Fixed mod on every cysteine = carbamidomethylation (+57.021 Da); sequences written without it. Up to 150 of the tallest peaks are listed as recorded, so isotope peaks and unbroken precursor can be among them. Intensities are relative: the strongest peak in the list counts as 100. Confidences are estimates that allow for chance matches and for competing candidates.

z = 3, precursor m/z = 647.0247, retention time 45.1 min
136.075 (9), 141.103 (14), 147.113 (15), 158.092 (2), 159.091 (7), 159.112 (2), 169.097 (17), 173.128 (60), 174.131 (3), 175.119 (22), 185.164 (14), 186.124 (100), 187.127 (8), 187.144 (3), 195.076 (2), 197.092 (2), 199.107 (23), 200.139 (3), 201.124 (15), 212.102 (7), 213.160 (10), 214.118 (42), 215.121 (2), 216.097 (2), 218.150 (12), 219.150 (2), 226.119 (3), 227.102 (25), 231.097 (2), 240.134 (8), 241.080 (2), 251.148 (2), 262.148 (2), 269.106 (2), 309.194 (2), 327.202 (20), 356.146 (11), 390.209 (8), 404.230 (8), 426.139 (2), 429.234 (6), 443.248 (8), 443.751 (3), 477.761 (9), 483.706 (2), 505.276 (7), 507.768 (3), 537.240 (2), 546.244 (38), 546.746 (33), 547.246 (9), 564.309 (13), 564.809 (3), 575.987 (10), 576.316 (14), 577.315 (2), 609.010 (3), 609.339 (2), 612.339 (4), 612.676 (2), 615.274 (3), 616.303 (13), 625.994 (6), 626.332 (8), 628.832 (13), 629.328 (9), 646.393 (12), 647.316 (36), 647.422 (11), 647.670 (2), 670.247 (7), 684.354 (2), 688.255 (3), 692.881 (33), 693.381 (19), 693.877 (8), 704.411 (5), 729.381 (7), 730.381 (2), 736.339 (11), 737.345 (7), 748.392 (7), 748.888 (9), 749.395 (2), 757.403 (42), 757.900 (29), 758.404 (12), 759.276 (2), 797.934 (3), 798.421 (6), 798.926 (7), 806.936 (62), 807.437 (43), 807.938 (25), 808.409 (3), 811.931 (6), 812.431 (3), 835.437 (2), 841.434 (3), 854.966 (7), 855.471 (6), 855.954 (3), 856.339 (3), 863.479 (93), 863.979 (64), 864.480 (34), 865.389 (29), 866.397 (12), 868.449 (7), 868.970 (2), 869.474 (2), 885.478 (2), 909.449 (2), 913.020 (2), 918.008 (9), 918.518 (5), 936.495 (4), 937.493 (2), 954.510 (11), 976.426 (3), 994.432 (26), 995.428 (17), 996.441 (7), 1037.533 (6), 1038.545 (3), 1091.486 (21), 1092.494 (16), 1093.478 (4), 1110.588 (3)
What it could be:
* NVLVEKEIERLPENTR - near certain
Modified residues: none
Elemental formula: C83H143N25O28
Calculated mass: 1938.0534 Da
Mass error: -0.6 ppm
Explained intensity: 57%
Bond coverage: 13 of 15
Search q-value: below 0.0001
Protein match: Prefoldin subunit 1 (DPMN_032746, A0A9D4M5N2)
Protein positions: 51-66
Residues whose order the peaks leave open: P12-E13, N14-T15
Annotated peaks: y1-NH3 at 158.092, y1 at 175.119, int. VL-CO at 185.164, a2 at 186.124, a2 isotope at 187.127, b2-NH3 at 197.092, int. PE-CO at 199.107, int. VL at 213.160, b2 at 214.118, b2 isotope at 215.121, int. NT at 216.097, int. PE at 227.102, b3-H2O at 309.194, b3 at 327.202, y3 at 390.209, y7(2+) at 443.248, y7(2+) isotope at 443.751, y8(2+) at 507.768, y9(2+) at 564.309, y9(2+) isotope at 564.809, y14(3+) at 575.987, y15(3+) at 609.010, y15(3+) isotope at 609.339, y5 at 616.303, y10(2+) at 628.832, y10(2+) isotope at 629.328, y11(2+) at 692.881, y11(2+) isotope at 693.381, y11(2+) 2nd isotope at 693.877, y6 at 729.381, y6 isotope at 730.381, y12-H2O(2+) at 748.392, y12-NH3(2+) at 748.888, y12-NH3(2+) isotope at 749.395, y12(2+) at 757.403, y12(2+) isotope at 757.900, y12(2+) 2nd isotope at 758.404, y13-H2O(2+) at 797.934, y13-NH3(2+) at 798.421, y13-NH3(2+) isotope at 798.926, y13(2+) at 806.936, y13(2+) isotope at 807.437, y13(2+) 2nd isotope at 807.938, y14-NH3(2+) at 854.966, y14-NH3(2+) isotope at 855.471, y14(2+) at 863.479, y14(2+) isotope at 863.979, y14(2+) 2nd isotope at 864.480, y15(2+) at 913.020, y9-NH3 at 1110.588
Apparently also in the isolation window: SLPEECATWAK (2+), giving y1 at 147.113, b2 at 201.124, y2 at 218.150, y3 at 404.230, y4 at 505.276, y5 at 576.316, y6 at 736.339, y7 at 865.389, y8 at 994.432, y9 at 1091.486

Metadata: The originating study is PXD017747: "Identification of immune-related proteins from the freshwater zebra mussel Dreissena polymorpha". The biological source of the sample is Dreissena polymorpha. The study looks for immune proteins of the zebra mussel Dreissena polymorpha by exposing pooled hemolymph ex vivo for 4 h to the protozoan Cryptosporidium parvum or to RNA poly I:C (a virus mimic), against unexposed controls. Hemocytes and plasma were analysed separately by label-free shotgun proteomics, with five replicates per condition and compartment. Proteins were digested with trypsin. MS instrument: Q Exactive HF.